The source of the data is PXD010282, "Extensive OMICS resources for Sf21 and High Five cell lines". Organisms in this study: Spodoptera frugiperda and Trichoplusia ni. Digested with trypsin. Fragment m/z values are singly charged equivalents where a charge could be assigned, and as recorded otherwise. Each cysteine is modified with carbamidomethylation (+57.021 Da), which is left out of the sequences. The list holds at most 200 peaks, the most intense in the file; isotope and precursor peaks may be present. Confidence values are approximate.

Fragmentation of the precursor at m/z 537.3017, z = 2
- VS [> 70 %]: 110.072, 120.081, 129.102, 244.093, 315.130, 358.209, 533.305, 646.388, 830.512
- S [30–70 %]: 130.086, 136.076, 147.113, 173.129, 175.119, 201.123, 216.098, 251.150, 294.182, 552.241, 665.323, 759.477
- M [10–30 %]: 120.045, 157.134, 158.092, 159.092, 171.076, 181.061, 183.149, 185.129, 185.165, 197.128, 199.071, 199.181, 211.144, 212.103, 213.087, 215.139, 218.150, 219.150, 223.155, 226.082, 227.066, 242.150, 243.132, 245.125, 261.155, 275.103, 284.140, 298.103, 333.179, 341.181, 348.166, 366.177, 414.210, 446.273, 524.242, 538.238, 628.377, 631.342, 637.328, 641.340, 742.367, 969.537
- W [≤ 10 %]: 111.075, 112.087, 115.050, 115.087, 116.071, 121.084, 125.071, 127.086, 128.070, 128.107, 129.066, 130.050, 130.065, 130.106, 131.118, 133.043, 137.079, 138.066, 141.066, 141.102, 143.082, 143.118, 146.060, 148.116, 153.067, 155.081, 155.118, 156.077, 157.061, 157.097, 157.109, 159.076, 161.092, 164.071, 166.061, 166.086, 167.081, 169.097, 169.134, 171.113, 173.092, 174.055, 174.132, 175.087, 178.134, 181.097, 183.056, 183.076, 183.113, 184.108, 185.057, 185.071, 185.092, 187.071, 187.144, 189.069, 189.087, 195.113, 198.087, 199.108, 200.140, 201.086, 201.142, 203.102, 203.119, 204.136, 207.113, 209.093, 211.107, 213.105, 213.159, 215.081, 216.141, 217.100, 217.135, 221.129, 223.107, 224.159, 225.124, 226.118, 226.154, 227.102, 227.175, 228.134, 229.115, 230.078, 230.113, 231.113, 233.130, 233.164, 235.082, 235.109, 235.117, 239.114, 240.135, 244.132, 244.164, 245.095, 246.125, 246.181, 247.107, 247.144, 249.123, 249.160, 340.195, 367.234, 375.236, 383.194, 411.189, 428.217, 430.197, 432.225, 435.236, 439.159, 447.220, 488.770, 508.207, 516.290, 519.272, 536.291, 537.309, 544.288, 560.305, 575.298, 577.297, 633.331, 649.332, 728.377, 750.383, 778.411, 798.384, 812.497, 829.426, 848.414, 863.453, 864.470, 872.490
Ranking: {"NEALLSALSR": "99%"}
Modified residues: none; Monoisotopic mass: 1072.5877 Da; Error: +1.1 ppm; Explained intensity: 31%; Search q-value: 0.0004; Neutral mass: 1072.589 Da
Interpreted peaks: 244.093 -> b2, 646.388 -> y6, 830.512 -> y8, 358.209 -> y3-17, 315.130 -> b3, 533.305 -> y5, 759.477 -> y7, 175.119 -> y1, 216.098 -> a2, 226.082 -> b2-18, 298.103 -> b3-17, 446.273 -> y4, 227.066 -> b2-17, 245.125 -> y2-17, 158.092 -> y1-17, 628.377 -> y6-18, 245.095 -> b2 13C, 375.236 -> y3, 217.100 -> a2 13C, 428.217 -> b4, 112.087 -> immonium R-17, 411.189 -> b4-17, 157.109 -> y1-18, 812.497 -> y8-18